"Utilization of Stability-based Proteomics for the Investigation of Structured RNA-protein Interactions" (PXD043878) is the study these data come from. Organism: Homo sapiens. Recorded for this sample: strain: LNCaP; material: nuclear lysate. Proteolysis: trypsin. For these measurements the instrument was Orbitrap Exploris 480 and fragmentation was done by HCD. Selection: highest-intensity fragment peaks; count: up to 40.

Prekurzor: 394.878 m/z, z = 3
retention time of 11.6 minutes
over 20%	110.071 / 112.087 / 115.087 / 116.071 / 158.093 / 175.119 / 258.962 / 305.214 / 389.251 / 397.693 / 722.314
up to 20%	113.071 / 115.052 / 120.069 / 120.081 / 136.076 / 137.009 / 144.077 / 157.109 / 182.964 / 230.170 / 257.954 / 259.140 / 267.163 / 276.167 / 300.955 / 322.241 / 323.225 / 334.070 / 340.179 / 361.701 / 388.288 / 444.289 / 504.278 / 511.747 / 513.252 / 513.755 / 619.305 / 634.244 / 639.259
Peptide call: (tmtpro)-RCDDLTR (confidence 0.99)
Theoretical neutral mass: 1181.6147 Da; Share of listed intensity explained: 53%; Cleavages seen: 6 of 6; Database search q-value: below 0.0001; Source protein: Probable ATP-dependent RNA helicase DDX17 (DDX17, Q92841); Protein positions: 430-436; Species: Homo sapiens
Annotation: 112.09 imm(R-NH3); 157.11 y1-H2O; 158.09 y1-NH3; 175.12 y1; 259.14 y2-NH3; 276.17 y2; 305.21 intact tag; 334.07 CDD internal; 340.18 b3^2+; 389.25 y3; 397.69 b4^2+; 504.28 y4; 619.31 y5; 722.31 y6